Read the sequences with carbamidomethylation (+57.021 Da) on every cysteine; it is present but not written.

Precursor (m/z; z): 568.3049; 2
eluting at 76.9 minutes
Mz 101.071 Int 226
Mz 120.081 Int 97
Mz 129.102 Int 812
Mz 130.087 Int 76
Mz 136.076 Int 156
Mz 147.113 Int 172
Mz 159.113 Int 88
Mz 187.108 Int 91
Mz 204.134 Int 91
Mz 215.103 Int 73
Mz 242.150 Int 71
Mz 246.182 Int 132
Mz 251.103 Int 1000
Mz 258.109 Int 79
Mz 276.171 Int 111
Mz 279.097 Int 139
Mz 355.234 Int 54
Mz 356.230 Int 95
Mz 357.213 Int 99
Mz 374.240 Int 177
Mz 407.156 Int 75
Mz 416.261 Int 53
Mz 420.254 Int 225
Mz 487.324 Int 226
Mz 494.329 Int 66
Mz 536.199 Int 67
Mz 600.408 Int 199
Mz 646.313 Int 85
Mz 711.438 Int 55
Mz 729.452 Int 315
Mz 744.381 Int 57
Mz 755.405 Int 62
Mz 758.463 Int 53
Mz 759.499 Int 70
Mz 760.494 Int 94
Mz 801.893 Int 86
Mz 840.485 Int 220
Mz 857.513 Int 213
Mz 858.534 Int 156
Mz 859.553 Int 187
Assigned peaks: [(147.113, "y1 +K"), (246.182, "y2 +V"), (374.240, "y3 +Q"), (487.324, "y4 +L"), (600.408, "y5 +L"), (729.452, "y6 +E"), (857.513, "y7 +Q"), (279.097, "b2 +DY"), (407.156, "b3 +Q"), (536.199, "b4 +E"), (129.102, "y1-H2O"), (130.087, "y1-NH3"), (356.230, "y3-H2O"), (357.213, "y3-NH3"), (711.438, "y6-H2O"), (840.485, "y7-NH3"), (420.254, "y7-H2O^2+"), (251.103, "a2"), (242.150, "int(LQ)"), (258.109, "int(QE)"), (355.234, "int(LLQ)"), (101.071, "imm. Q"), (136.076, "imm. Y")]
First choice: DYQELLQVK, 99%
PTMs: none | Precursor error: +2.8 ppm | Matched intensity: 76% | Cleavages seen: 7 of 8 | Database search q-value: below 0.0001 | Taxon: Mus musculus | Measured neutral mass: 1134.595 Da

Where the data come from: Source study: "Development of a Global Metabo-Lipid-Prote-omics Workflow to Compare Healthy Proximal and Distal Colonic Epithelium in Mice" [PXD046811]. Sample: Mus musculus. Recorded for this sample: genotype: wild type; health: healthy. The peptides result from digestion with trypsin. Fragment spectra were generated by HCD and measured on Q Exactive HF-X.